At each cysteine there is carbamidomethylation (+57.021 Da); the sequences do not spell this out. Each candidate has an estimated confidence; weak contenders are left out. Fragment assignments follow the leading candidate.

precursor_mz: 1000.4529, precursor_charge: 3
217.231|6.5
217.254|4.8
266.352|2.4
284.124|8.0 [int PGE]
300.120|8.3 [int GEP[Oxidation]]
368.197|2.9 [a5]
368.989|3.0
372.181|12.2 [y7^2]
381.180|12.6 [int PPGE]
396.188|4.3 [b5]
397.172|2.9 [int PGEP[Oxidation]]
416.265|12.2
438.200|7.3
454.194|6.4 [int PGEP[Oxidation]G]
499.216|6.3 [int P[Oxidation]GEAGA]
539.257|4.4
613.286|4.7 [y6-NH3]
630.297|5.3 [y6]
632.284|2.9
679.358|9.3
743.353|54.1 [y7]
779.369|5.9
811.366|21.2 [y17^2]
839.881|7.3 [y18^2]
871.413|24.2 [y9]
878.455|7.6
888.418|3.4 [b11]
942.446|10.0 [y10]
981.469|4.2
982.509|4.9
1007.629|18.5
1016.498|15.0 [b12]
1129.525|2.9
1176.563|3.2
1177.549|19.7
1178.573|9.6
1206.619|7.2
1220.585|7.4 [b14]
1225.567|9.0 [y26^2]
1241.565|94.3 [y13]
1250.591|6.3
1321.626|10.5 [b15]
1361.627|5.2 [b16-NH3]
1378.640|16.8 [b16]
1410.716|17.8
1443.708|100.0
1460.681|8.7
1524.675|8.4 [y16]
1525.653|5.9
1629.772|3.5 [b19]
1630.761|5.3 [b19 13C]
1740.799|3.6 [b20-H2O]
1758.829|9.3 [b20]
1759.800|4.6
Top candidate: GAP[Oxidation]GPPGPSGPQGFTGPPGEP[Oxidation]GEAGAP[Oxidation]GP[Oxidation]MGPR, 20% / GAP[Oxidation]GPPGPSGPQGFTGPPGEP[Oxidation]GEAGAP[Oxidation]GPMGP[Oxidation]R, 20% / another sequence or form, 60%

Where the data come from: The sample was sourced from Danio rerio. Conditions of this sample: material: regenerating mandible tissue. Proteins were cut into peptides with trypsin. MS instrument: Q Exactive HF. These are deconvoluted peaks, so an ion of higher charge, the precursor included, can appear at its 1+ m/z.